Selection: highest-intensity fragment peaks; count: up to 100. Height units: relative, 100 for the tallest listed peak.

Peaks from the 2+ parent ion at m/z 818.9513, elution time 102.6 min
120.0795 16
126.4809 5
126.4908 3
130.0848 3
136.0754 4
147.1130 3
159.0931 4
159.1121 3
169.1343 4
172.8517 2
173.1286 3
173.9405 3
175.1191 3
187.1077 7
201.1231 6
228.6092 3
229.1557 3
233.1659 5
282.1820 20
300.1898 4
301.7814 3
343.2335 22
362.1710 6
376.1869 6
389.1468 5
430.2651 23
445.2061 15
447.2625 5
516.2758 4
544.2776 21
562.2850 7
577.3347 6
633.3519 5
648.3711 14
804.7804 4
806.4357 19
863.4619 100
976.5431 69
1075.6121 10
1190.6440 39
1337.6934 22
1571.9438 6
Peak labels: {"120.0795": "imm. F", "130.0848": "y1-NH3", "147.1130": "y1", "159.1121": "a2", "173.1286": "internal SI-CO", "187.1077": "b2", "201.1231": "internal SI", "229.1557": "y2-NH3", "282.1820": "b3-H2O", "300.1898": "b3", "343.2335": "y3", "362.1710": "internal FDV", "376.1869": "internal IFD", "430.2651": "y4", "447.2625": "b4", "544.2776": "b5-H2O", "562.2850": "b5", "577.3347": "y5", "648.3711": "y6", "806.4357": "y8", "863.4619": "y9", "976.5431": "y10", "1075.6121": "y11", "1190.6440": "y12", "1337.6934": "y13"}
Peptide: VSIFDVLGSAAFSPVK
Posterior probability: 99%
Also possible: nothing close
Modified residues: none | Elemental formula: C77H121N17O22 | Mass error: +0.5 ppm | Intensity explained: 85% | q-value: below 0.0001 | Protein match: Glycolipid transfer protein domain-containing protein (SMACR_01205, A0A8S8ZVZ2) | Residues: 46-61 | Organism: Sordaria macrospora

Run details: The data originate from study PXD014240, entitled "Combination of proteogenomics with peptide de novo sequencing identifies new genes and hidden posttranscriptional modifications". Origin (species): Sordaria macrospora. Recorded for this sample: strain: R19027 (wild type); genotype: wild type; genome: PRJNA391581; material: mycelium; time: 7 days; medium: BMM liquid medium; method: trypsin digestion, pH 8. The peptides come from proteins digested with trypsin.